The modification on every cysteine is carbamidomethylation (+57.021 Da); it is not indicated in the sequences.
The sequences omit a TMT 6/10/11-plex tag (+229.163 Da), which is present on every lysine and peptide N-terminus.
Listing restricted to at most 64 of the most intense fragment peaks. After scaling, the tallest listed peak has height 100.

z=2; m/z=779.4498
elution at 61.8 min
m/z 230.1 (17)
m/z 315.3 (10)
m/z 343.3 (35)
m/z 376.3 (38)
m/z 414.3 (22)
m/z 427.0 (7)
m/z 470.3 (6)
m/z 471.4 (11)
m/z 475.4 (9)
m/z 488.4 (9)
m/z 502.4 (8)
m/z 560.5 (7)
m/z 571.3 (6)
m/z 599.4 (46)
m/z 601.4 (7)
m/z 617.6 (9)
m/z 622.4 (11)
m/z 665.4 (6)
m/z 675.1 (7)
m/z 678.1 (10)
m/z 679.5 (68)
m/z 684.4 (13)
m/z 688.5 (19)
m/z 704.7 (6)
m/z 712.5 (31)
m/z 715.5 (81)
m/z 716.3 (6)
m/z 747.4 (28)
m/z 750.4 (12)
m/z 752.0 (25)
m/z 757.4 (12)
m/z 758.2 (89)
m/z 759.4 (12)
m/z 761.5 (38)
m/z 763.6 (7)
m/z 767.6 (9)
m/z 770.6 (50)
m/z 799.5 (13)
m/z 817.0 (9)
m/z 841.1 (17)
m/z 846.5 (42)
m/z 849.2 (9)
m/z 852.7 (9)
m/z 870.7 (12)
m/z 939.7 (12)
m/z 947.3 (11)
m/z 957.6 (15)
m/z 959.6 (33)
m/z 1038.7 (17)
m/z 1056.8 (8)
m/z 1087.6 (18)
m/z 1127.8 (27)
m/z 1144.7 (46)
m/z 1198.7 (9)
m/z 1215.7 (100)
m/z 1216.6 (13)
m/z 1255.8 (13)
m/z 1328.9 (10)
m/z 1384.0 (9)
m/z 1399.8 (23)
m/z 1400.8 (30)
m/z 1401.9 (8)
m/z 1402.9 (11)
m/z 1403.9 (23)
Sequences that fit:
#1 IAGQISASVAQQR	0.99
Modified residues: only the fixed ones
Mass error: +0.8 ppm
Backbone bonds with an ion: 12 of 12
Measured neutral mass: 1556.885 Da
Identified fragments: 315.3 a1, 343.3 b1, 414.3 b2, 471.4 b3, 502.4 y4, 571.3 a4, 599.4 b4, 601.4 y5, 688.5 y6, 712.5 b5, 770.6 prec-18^2+, 799.5 b6, 846.5 y8, 870.7 b7, 939.7 b8-18, 957.6 b8, 959.6 y9, 1038.7 b9-18, 1056.8 b9, 1087.6 y10, 1127.8 b10, 1144.7 y11, 1215.7 y12, 1216.6 y12 13C, 1255.8 b11, 1384.0 b12

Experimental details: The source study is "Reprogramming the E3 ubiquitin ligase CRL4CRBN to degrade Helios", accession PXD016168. Origin (species): Homo sapiens. Sample details: run type: fraction series; strain: Jurkat; material: cells; health: T-cell acute lymphoblastic leukemia cell line; time: 4 hours; tmt channels: vehicle (DMSO) x3, ALV1 1 µM, ALV2 1 µM; fraction: 18. The protease here was trypsin. Data were collected with CID fragmentation on Orbitrap Fusion Lumos. Low-resolution MS/MS; allow 0.5 m/z on fragment masses.